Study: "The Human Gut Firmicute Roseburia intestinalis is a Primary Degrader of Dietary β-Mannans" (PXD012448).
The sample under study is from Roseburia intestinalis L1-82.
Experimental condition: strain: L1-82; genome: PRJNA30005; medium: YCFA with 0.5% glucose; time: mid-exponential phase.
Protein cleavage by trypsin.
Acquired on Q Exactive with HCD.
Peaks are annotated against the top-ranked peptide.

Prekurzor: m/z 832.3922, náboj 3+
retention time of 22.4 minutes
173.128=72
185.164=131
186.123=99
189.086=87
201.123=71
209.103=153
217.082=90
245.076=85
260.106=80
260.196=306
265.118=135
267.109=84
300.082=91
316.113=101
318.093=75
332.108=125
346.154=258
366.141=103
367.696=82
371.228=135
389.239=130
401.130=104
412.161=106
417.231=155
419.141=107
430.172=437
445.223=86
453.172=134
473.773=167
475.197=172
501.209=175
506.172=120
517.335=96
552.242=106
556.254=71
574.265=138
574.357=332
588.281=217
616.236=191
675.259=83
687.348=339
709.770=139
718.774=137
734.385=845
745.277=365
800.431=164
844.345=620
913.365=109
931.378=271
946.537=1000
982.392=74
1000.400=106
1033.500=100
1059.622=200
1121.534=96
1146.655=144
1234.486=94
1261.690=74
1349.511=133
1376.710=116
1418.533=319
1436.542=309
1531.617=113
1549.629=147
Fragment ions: 260.196 y2 +IK, 389.239 y3 +E, 517.335 y4 +K, 574.357 y5 +G, 734.385 y6 +C(+57.02), 367.696 y6^2, 417.231 y7^2 +V, 946.537 y8 +I, 473.773 y8^2, 1059.622 y9 +I, 1146.655 y10 +S, 1261.690 y11 +D, 1376.710 y12 +D, 1033.500 y19^2, 430.172 b3 +YEH, 501.209 b4 +A, 616.236 b5 +D, 745.277 b6 +E, 844.345 b7 +V, 931.378 b8 +S, 1234.486 b11 +STD, 1349.511 b12 +D, 675.259 b12^2, 1436.542 b13 +S, 718.774 b13^2, 1549.629 b14 +I, 371.228 y3-18, 412.161 b3-18, 913.365 b8-18, 1000.400 b9-18, 1418.533 b13-18, 709.770 b13-18^2, 1531.617 b14-18, 265.118 a2, 173.128 internal SI-28, 186.123 internal GK, 189.086 internal ST, 201.123 internal SI, 209.103 internal HA, 217.082 internal TD, 245.076 internal DE, 260.106 internal VC(+57.02), 267.109 internal EH, 300.082 internal DDS-18, 316.113 internal ADE, 318.093 internal DDS, 332.108 internal TDD, 346.154 internal C(+57.02)GK, 419.141 internal STDD, 445.223 internal VC(+57.02)GK, 453.172 internal EHAD, 475.197 internal C(+57.02)GKE
Proposed peptide: YEHADEVSSTDDSIIVC(+57.02)GKEIK 0.99
Modified residues: carbamidomethylation on C17
Chemical formula: C105H167N27O41S
Monoisotopic mass: 2494.1533 Da
Precursor mass error: +0.6 ppm
Share of listed intensity explained: 86%
Cleavages seen: 17 of 21
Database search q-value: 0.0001
Protein: Glyceraldehyde-3-phosphate dehydrogenase (gap, C7GDN3)
Position in protein: 54-75
Precursor neutral mass: 2494.155 Da
Order taken from the database: Y1-H3, S9-T10, I21-K22